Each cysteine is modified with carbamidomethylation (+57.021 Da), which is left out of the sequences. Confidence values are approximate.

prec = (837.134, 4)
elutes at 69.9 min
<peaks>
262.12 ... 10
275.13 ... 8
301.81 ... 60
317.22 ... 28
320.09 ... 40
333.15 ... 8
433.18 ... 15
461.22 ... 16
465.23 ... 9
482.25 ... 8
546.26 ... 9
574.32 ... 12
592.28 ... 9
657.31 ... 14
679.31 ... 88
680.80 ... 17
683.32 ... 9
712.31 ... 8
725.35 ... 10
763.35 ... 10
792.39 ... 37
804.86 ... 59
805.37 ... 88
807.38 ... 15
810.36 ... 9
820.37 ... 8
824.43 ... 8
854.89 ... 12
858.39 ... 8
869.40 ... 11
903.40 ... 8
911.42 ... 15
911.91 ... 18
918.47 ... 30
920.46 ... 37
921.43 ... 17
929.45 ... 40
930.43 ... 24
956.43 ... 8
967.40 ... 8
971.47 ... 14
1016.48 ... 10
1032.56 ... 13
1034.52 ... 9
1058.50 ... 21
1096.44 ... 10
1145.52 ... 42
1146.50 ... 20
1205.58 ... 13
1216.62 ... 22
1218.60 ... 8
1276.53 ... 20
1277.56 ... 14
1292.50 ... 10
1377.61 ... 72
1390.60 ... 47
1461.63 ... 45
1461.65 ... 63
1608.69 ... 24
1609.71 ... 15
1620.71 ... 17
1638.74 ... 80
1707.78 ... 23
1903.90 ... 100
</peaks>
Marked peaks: 317.22 -> y_3 +VAK | 592.28 -> y_5 +CD | 679.31 -> y_6 +S | 792.39 -> y_7 +I | 929.45 -> y_8 +H | 465.23 -> y_8 2+ | 1058.50 -> y_9 +E | 1145.52 -> y_10 +S | 1390.60 -> y_12 +NM | 1461.65 -> y_13 +A | 1608.69 -> y_14 +F | 804.86 -> y_14 2+ | 1707.78 -> y_15 +V | 911.42 -> y_16 2+ +N | 320.09 -> b_3 +N[+0.9840]GM[+15.9949] | 433.18 -> b_4 +L | 546.26 -> b_5 +L | 683.32 -> b_6 +H | 820.37 -> b_7 +H | 921.43 -> b_8 +T | 461.22 -> b_8 2+ | 1034.52 -> b_9 +L | 1205.58 -> b_11 +GN | 1377.61 -> b_13 +GD | 1638.74 -> b_15 +FN | 869.40 -> b_16 2+ +V | 763.35 -> b_21 3+ | 1277.56 -> b_23 2+ +EH | 333.15 -> b_6-H2O 2+ | 903.40 -> b_8-H2O | 1016.48 -> b_9-H2O | 680.80 -> b_13-NH3 2+ | 1620.71 -> b_15-H2O | 262.12 -> FN internal
Proposed sequence: N[+0.9840]GM[+15.9949]LLHHTLGNGDFNVFANMSEHISCDVAK
Certainty: 0.98
Modifications: deamidation on N1 and oxidation on M3; Theoretical neutral mass: 3344.5013 Da; Matched intensity: 57%; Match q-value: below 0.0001; From protein: Pyruvate decarboxylase (SMACR_03488, A0A8S8ZJ11); Position in protein: 117-146; Organism: Sordaria macrospora

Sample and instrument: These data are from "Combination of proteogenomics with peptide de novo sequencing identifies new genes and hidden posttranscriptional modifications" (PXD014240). Source organism: Sordaria macrospora. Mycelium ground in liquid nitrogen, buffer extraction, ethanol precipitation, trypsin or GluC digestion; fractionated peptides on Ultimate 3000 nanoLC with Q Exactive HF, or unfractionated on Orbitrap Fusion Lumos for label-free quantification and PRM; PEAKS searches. Recorded for this sample: strain: R19027 (wild type); genotype: wild type; genome: PRJNA391581; material: mycelium; time: 7 days; medium: BMM liquid medium; method: trypsin digestion, pH 8. Proteins were proteolysed with trypsin.